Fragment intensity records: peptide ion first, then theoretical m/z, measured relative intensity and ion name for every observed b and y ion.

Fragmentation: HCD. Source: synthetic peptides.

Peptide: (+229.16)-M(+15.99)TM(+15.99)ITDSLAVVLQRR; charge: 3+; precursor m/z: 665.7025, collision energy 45
[175.119, 999] "y1"; [286.685, 30] "y4²⁺"; [331.220, 170] "y2"; [336.219, 100] "y5²⁺"; [377.206, 60] "b1"; [385.753, 60] "y6²⁺"; [421.272, 80] "y7²⁺"; [459.279, 70] "y3"; [477.814, 70] "y8²⁺"; [478.253, 120] "b2";
[521.330, 669] "y9²⁺"; [572.363, 110] "y4"; [578.844, 230] "y10²⁺"; [625.289, 120] "b3"; [671.431, 120] "y5"; [685.909, 70] "y12²⁺"; [738.373, 60] "b4"; [770.500, 120] "y6"; [841.537, 140] "y7"; [1041.653, 40] "y9";
[1156.680, 30] "y10"; [1257.727, 50] "y11"

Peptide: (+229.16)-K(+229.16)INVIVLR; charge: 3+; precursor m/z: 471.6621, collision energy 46
[175.119, 829] "y1"; [288.203, 90] "y2"; [294.218, 190] "b1²⁺"; [350.760, 140] "b2²⁺"; [387.271, 90] "y3"; [407.781, 999] "b3²⁺"; [457.315, 320] "b4²⁺"; [500.355, 120] "y4"; [513.857, 90] "b5²⁺"; [587.428, 40] "b1";
[599.424, 60] "y5"; [713.467, 90] "y6"; [814.555, 70] "b3"; [826.551, 90] "y7"

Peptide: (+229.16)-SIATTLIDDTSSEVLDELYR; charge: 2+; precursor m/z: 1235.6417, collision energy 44
[175.119, 440] "y1"; [317.202, 999] "b1"; [338.182, 100] "y2"; [430.286, 529] "b2"; [451.266, 180] "y3"; [501.323, 500] "b3"; [580.309, 629] "y4"; [602.371, 280] "b4"; [695.336, 60] "y5"; [703.419, 330] "b5";
[808.420, 50] "y6"; [816.503, 220] "b6"; [907.488, 90] "y7"; [929.587, 60] "b7"; [1044.614, 70] "b8"; [1123.563, 50] "y9"; [1159.641, 60] "b9"; [1210.595, 50] "y10"; [1311.643, 160] "y11"; [1426.670, 80] "y12"

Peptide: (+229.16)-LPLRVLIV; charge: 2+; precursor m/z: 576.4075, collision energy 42
[118.086, 40] "y1"; [231.170, 210] "y2"; [343.254, 999] "b1"; [344.254, 230] "y3"; [355.250, 569] "b4²⁺"; [404.784, 140] "b5²⁺"; [405.284, 70] "y7²⁺"; [440.307, 120] "b2"; [461.326, 320] "b6²⁺"; [517.868, 110] "b7²⁺";
[553.391, 180] "b3"; [599.424, 50] "y5"; [809.561, 999] "y7"

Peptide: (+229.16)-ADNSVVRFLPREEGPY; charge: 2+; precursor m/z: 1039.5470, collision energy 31
[279.134, 51] "y2"; [301.207, 41] "b1"; [336.155, 31] "y3"; [416.234, 155] "b2"; [530.277, 21] "b3"; [617.309, 31] "b4"; [716.378, 41] "b5"; [731.396, 31] "y12²⁺"; [742.930, 93] "b11²⁺"; [774.912, 21] "y13²⁺";
[807.452, 113] "b12²⁺"; [815.446, 41] "b6"; [831.934, 999] "y14²⁺"; [847.394, 93] "y7"; [871.973, 350] "b13²⁺"; [889.447, 31] "y15²⁺"; [900.484, 51] "b14²⁺"; [949.010, 93] "b15²⁺"; [960.479, 62] "y8"; [971.547, 31] "b7";
[1107.547, 41] "y9"; [1231.700, 41] "b9"

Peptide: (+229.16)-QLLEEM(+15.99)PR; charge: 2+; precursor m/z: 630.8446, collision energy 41
[175.119, 360] "y1"; [272.172, 549] "y2"; [358.229, 999] "b1"; [419.207, 40] "y3"; [471.313, 849] "b2"; [548.250, 40] "y4"; [584.397, 689] "b3"; [713.440, 999] "b4"; [790.376, 20] "y6"; [842.482, 799] "b5";
[903.460, 20] "y7"; [989.518, 20] "b6"

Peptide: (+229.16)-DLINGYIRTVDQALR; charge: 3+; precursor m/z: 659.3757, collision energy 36
[175.119, 470] "y1"; [288.203, 50] "y2"; [345.197, 140] "b1"; [359.240, 30] "y3"; [458.281, 150] "b2"; [479.775, 20] "y8²⁺"; [487.299, 699] "y4"; [536.317, 30] "y9²⁺"; [571.365, 160] "b3"; [587.843, 90] "b8²⁺";
[602.326, 100] "y5"; [638.367, 60] "b9²⁺"; [646.359, 30] "y11²⁺"; [685.408, 70] "b4"; [687.901, 40] "b10²⁺"; [701.394, 100] "y6"; [703.381, 70] "y12²⁺"; [742.430, 270] "b5"; [745.414, 999] "b11²⁺"; [759.923, 50] "y13²⁺";
[802.442, 260] "y7"; [809.444, 340] "b12²⁺"; [816.465, 270] "y14²⁺"; [844.962, 390] "b13²⁺"; [901.504, 200] "b14²⁺"; [905.493, 200] "b6"; [1018.577, 60] "b7"

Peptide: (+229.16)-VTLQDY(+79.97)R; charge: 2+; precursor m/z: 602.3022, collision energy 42
[175.119, 190] "y1"; [329.239, 240] "b1"; [418.149, 999] "y2"; [430.286, 240] "b2"; [533.176, 40] "y3"; [543.370, 140] "b3"; [661.234, 10] "y4"; [671.429, 90] "b4"; [774.318, 50] "y5"; [786.456, 280] "b5";
[875.366, 110] "y6"

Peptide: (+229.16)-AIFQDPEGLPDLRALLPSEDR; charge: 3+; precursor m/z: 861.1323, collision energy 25
[175.119, 135] "y1"; [290.146, 123] "y2"; [301.207, 34] "b1"; [414.291, 45] "b2"; [561.360, 22] "b3"; [585.336, 561] "y10²⁺"; [603.273, 22] "y5"; [689.418, 22] "b4"; [691.375, 11] "y12²⁺"; [776.428, 112] "y14²⁺";
[804.445, 730] "b5"; [889.476, 999] "y16²⁺"; [900.479, 22] "y8"; [933.520, 11] "b15²⁺"; [1030.541, 56] "b7"; [1084.553, 34] "y19²⁺"; [1087.562, 11] "b8"; [1141.095, 22] "y20²⁺"; [1146.625, 79] "b19²⁺"; [1200.646, 22] "b9";
[1204.139, 79] "b20²⁺"; [1412.726, 135] "b11"

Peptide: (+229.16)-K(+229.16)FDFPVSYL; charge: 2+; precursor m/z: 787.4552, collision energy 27
[295.165, 120] "y2"; [382.197, 50] "y3"; [498.800, 330] "b4²⁺"; [547.326, 200] "b5²⁺"; [578.318, 210] "y5"; [587.428, 50] "b1"; [596.860, 999] "b6²⁺"; [640.376, 969] "b7²⁺"; [721.908, 819] "b8²⁺"; [725.387, 330] "y6";
[734.497, 20] "b2"; [849.523, 440] "b3"; [996.592, 160] "b4"; [1192.713, 80] "b6"; [1279.745, 50] "b7"

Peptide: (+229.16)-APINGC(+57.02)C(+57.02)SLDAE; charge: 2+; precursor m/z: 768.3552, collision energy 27
[148.060, 529] "y1"; [219.098, 490] "y2"; [301.207, 649] "b1"; [334.124, 240] "y3"; [511.344, 999] "b3"; [534.241, 170] "y5"; [625.387, 679] "b4"; [682.409, 390] "b5"; [842.439, 859] "b6"; [1002.470, 519] "b7";
[1089.502, 370] "b8"; [1202.586, 450] "b9"; [1317.613, 360] "b10"

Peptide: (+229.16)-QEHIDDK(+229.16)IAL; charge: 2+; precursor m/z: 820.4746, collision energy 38
[358.229, 729] "b1"; [487.271, 999] "b2"; [577.343, 70] "y8²⁺"; [624.330, 819] "b3"; [641.864, 30] "y9²⁺"; [662.867, 919] "b7²⁺"; [673.481, 909] "y4"; [719.409, 669] "b8²⁺"; [737.414, 340] "b4"; [754.927, 400] "b9²⁺";
[788.508, 539] "y5"; [852.441, 639] "b5"; [903.535, 450] "y6"; [967.468, 939] "b6"; [1016.619, 260] "y7"; [1153.678, 250] "y8"; [1282.720, 180] "y9"